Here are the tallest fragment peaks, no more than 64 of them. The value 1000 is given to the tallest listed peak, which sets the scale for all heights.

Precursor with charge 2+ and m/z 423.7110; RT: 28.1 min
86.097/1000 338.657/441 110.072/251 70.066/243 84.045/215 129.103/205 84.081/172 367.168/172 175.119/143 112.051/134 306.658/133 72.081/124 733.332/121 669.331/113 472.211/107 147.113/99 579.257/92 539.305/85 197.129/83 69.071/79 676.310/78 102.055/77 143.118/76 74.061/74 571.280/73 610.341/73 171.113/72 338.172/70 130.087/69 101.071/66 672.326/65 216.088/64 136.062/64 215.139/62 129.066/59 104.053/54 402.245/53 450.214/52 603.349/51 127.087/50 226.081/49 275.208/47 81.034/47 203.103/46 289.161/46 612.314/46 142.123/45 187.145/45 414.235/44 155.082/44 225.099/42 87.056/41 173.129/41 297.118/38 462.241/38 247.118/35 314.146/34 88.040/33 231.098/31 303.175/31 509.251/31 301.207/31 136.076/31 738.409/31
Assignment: IGPEM[+15.9949]QR (99%)
Calculated mass: 845.4065 Da | Species: Segatella baroniae | Stretches of unproven order: none
Assignments:
  70.066 P immonium
  84.045 E-H2O immonium
  86.097 L/I immonium
  101.071 Q immonium
  102.055 E immonium
  104.053 M immonium
  127.087 internal GP-CO
  143.118 a2
  155.082 internal GP
  171.113 b2
  175.119 y1
  303.175 y2
  306.658 y5-CH4SO++
  338.657 y5++
  367.168 y6++
  450.214 y3
  579.257 y4
  612.314 y5-CH4SO
  669.331 y6-CH4SO
  676.310 y5
  733.332 y6

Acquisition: The sample was taken from Segatella baroniae B14. Sample details: strain: B14; material: cells; medium: M2-B. The peptides result from digestion with trypsin. The peptide ions were fragmented by HCD; the mass spectrometer was Q Exactive HF.